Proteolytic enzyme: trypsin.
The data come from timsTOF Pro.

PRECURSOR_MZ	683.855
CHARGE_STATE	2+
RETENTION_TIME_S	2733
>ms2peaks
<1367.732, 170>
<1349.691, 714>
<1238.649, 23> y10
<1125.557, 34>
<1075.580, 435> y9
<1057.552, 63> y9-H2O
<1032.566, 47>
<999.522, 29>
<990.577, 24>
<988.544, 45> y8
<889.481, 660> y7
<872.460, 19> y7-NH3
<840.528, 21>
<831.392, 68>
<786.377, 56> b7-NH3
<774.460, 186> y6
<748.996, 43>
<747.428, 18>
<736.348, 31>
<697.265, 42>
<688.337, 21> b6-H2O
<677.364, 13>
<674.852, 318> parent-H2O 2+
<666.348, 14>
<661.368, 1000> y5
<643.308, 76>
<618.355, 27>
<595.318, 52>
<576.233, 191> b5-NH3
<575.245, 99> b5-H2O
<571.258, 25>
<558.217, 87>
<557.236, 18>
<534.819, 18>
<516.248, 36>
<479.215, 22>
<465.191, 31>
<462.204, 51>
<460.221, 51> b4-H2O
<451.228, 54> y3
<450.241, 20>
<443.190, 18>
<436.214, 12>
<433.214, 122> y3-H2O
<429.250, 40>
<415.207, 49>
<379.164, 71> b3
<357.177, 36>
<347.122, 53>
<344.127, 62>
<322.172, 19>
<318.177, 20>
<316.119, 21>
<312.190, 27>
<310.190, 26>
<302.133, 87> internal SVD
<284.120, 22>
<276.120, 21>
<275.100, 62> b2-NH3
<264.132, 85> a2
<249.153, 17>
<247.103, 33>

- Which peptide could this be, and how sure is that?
  QYSVDLPIEFR (99%)

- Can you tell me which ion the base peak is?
  Ion: y5. m/z: 661.368. Corresponds to the last 5 residues (PIEFR), charge 1+.

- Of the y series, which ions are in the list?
  y3, y5, y6, y7, y8, y9 and y10.

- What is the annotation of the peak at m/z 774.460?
  For m/z 774.460, the assignment is y6: the last 6 residues (LPIEFR), charge 1+.

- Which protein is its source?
  Outer membrane protein beta-barrel domain-containing protein (SAMN05444388_101630, A0A1M6QHY4), residues 126 to 136 (other genes whose proteins hold it: 1).